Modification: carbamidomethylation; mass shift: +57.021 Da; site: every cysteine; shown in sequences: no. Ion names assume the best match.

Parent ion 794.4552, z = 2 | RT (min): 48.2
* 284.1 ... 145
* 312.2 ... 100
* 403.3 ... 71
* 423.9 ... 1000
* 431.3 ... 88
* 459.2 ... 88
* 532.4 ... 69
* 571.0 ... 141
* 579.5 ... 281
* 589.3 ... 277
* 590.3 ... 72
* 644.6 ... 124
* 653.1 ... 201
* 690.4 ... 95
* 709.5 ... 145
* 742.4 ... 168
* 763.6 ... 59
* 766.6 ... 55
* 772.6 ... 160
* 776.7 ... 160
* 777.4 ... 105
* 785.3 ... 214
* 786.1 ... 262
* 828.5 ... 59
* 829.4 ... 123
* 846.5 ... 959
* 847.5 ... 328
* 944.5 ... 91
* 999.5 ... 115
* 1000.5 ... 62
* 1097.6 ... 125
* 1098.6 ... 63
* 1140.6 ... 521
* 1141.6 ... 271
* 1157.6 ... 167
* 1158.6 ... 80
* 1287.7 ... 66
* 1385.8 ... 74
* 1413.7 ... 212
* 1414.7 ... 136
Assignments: 532.4 (y4), 589.3 (y5), 846.5 (y7), 423.9 (y7(2+)), 1157.6 (y10), 579.5 (y10(2+)), 653.1 (y11(2+)), 709.5 (y12(2+)), 284.1 (b3), 431.3 (b4), 742.4 (b7), 999.5 (b9), 1413.7 (b13), 828.5 (y7-18), 829.4 (y7-17), 944.5 (y8-17), 1140.6 (y10-17), 1287.7 (y11-17), 403.3 (a4), 1385.8 (a13), 785.3 (p-18(2+)), 590.3 (y5+i), 847.5 (y7+i), 1000.5 (b9+i), 1141.6 (y10-17+i), 1158.6 (y10+i), 1414.7 (b13+i)
Shortlist:
- GLLFPVDTRGPFIR [confident]
Calculated mass: 1586.8933 Da | Precursor mass error: +1.6 ppm | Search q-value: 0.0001 | Precursor neutral mass: 1586.896 Da | Order not shown by the fragments: G1-L2, P5-D7, T8-R9, P11-I13

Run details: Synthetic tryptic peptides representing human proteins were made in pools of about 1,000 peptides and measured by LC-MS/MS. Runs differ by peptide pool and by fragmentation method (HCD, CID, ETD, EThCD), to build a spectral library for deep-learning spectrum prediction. The sample: run type: standard; material: synthetic tryptic peptide pool. Fragmentation: CID; instrument: Orbitrap Fusion ETD. Low-resolution MS/MS; allow 0.5 m/z on fragment masses. Sample: chemically synthesised peptides.